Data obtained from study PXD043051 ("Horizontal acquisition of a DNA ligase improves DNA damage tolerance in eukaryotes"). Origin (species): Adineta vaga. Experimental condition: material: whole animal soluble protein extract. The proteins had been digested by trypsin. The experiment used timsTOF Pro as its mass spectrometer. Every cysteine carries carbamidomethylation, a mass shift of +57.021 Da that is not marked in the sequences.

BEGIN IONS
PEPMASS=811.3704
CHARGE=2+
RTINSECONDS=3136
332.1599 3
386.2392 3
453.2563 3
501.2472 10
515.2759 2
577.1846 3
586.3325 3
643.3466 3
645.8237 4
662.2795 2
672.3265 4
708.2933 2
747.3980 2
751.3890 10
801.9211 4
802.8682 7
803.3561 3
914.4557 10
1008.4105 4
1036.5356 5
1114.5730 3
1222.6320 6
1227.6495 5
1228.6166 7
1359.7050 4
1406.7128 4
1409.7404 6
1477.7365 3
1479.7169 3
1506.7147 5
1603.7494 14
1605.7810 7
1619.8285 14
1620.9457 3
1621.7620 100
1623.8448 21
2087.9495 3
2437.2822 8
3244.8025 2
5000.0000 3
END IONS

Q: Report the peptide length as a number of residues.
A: Number of residues: 12.

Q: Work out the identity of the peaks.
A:
ion	m/z
y3+	501.25
y10++	672.33
b6+	708.29
y5+	751.39
y6+	914.46
b8+	1008.41
y8+	1114.57
y9+	1228.62
y11+	1506.71

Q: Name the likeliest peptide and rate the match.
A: DYDNSLYHIYYR
Conf.: high, 99%
Not ruled out: n/a

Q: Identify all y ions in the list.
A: y3, y5, y6, y8, y9, y10 and y11.

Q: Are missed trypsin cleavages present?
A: It has none.